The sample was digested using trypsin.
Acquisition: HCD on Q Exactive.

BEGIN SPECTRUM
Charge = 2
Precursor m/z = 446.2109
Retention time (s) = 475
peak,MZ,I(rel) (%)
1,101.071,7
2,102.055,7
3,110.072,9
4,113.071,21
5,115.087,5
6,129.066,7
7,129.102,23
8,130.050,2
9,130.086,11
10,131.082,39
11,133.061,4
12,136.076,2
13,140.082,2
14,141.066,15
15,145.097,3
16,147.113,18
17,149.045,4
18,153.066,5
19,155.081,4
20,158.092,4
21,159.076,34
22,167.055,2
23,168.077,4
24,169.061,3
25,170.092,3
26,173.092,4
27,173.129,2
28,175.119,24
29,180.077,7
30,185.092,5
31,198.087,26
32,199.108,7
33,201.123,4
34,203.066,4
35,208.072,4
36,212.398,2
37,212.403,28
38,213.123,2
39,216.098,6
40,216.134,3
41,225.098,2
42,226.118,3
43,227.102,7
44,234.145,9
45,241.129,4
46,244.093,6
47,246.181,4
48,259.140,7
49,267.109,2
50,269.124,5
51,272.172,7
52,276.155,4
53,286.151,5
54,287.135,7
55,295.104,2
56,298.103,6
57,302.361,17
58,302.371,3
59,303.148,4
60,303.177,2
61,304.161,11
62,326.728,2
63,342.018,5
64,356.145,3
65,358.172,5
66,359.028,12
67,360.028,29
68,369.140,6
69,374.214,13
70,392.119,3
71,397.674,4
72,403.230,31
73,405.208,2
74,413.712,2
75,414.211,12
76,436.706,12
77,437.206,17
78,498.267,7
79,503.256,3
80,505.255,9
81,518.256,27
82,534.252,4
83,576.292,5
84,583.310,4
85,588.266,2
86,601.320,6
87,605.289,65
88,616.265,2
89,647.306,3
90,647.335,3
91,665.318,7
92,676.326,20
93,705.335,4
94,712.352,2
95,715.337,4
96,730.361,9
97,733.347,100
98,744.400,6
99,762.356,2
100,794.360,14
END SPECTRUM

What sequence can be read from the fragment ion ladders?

With a charge of 2+, the precursor at m/z 446.2109 amounts to 890.407 Da as a neutral molecule.

y ions in order from the C-terminus, measured from water plus a proton (19.018):
y1 175.119: +156.101 = R
y2 304.161: +129.042 = E
y3 403.230: +99.069 = V
y4 518.256: +115.026 = D
y5 605.289: +87.033 = S
y6 676.326: +71.037 = A
y7 733.347: +57.021 = G
Mass difference, last y ion to MH+: 158.07 = a gap that fits A + S, or G + T (order open)

b ladder, read from the N-terminal end, beginning with a proton (1.007):
b2 159.076: +158.069 = a gap that fits A + S, or G + T (order open)
b3 216.098: +57.022 = G
b4 287.135: +71.037 = A
b(n) 588.266: +301.131 = a stretch that the mass alone does not identify
Spacing between the final b ion and MH+ minus water: 285.14 = a gap that fits E + R, or V + W (order open)

What the steps support is [gap 158.069]GASDVER; they leave the rest open.

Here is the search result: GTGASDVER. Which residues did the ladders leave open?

158.069 = GT (calculated 158.069)
Total: 890.409 Da calculated, 890.407 Da from the precursor.

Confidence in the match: very strong, 99%
Interpreted peaks:
mz,ion
175.119,y1
304.161,y2
403.230,y3
518.256,y4
605.289,y5
303.148,y5(2+)
676.326,y6
733.347,y7
159.076,b2
216.098,b3
287.135,b4
588.266,b7
158.092,y1-17
286.151,y2-18
715.337,y7-18
358.172,y7-18(2+)
141.066,b2-18
198.087,b3-18
269.124,b4-18
131.082,a2
259.140,a4
437.206,p-18(2+)
101.071,internal GA-28
129.066,internal GA
203.066,internal SD
102.055,imm. E